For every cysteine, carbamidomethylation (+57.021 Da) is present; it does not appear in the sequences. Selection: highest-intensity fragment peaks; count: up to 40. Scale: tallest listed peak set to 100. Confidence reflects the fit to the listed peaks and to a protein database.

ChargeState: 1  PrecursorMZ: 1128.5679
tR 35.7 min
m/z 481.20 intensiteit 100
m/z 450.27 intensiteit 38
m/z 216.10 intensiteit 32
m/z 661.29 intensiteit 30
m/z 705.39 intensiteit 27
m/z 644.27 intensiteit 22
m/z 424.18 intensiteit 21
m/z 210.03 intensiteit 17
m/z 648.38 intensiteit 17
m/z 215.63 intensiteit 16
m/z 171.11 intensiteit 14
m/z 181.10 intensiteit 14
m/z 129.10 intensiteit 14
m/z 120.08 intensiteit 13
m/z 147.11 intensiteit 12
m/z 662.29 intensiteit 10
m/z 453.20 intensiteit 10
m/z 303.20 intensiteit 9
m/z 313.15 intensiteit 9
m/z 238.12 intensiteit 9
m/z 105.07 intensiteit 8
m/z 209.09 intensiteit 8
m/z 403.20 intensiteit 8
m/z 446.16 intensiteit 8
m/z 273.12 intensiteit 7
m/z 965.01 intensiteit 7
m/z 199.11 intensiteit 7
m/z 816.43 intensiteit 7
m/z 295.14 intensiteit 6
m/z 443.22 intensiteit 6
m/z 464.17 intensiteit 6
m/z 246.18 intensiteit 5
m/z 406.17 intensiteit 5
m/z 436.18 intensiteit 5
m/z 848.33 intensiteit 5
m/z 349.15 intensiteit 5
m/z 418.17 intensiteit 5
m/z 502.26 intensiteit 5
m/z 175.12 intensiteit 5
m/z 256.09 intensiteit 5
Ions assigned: 147.11 -> y1 | 246.18 -> y2 | 303.20 -> y3 | 450.27 -> y4 | 648.38 -> y6 | 705.39 -> y7 | 209.09 -> b2 | 424.18 -> b4 | 481.20 -> b5 | 129.10 -> y1-H2O | 816.43 -> y8-NH3 | 464.17 -> b5-NH3 | 661.29 -> b7-H2O | 181.10 -> a2 | 171.11 -> internal-PT-CO | 199.11 -> internal-PT | 216.10 -> internal-SQ | 273.12 -> internal-SQG | 295.14 -> internal-PSQ-H2O | 313.15 -> internal-PSQ | 403.20 -> internal-GPTF | 502.26 -> internal-PTFGV | 120.08 -> imm F
Proposed peptide: [Gln->pyro-Glu]-QPSQGPTFGVK
ID confidence: 0.99
Modified residues: cyclisation to pyroglutamate on the N-terminus | Molecular formula: C51H77N13O16 | Intensity explained: 73% | Bonds covered: 7 of 10 | Neutral mass: 1127.561 Da | Order not fixed by the main ion series: Q1-P2, S3-Q4, P6-T7

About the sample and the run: The biological source of the sample is Mus musculus. Proteins were digested with trypsin. These spectra were measured on Q Exactive HF.